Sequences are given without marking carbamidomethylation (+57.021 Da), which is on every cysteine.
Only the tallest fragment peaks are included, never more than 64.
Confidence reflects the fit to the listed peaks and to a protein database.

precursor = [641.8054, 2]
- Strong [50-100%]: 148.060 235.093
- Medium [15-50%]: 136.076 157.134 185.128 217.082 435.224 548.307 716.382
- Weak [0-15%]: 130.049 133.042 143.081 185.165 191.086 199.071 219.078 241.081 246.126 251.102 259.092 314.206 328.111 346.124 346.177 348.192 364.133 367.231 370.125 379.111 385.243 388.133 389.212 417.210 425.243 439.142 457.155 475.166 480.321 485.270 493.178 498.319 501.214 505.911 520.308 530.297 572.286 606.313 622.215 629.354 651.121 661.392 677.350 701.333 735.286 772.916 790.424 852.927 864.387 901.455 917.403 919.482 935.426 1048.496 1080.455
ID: IAYSLLEEESE (confidence 99%)
Formula: C56H87N11O23
Monoisotopic mass: 1281.5976 Da
Precursor error: -1.1 ppm
Bonds covered: 9 of 10
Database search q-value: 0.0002
Source protein: Small ribosomal subunit protein eS19A (rps1901, P58234)
Protein positions: 134-144
Taxon: Schizosaccharomyces pombe
Observed mass: 1281.596 Da
Peaks accounted for:
130.049,y1-H2O
136.076,Y immonium
148.060,y1
157.134,a2
185.128,b2
217.082,y2-H2O
235.093,y2
241.081,int. EE-H2O
251.102,int. YS
259.092,int. EE
314.206,int. SLL
346.124,y3-H2O
348.192,b3
364.133,y3
370.125,int. EEE-H2O
388.133,int. EEE
417.210,b4-H2O
435.224,b4
475.166,y4-H2O
493.178,y4
530.297,b5-H2O
548.307,b5
622.215,y5
661.392,b6
917.403,y8-H2O
919.482,b8
935.426,y8

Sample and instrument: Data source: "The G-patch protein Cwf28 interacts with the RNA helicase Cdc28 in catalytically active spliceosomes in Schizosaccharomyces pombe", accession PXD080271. The sample was obtained from Schizosaccharomyces pombe. Sample details: strain: h- cwf28-TAP::KanMX4; genotype: Cwf28 C-terminally TAP-tagged; material: tandem affinity purification eluate from cells; treatment: bait: Cwf28-TAP; medium: YE + 5S, 32 °C; extract: tandem affinity purification, tryptic digest. Protein digestion was performed with trypsin. Instrument: LTQ Orbitrap Elite; fragmentation: HCD.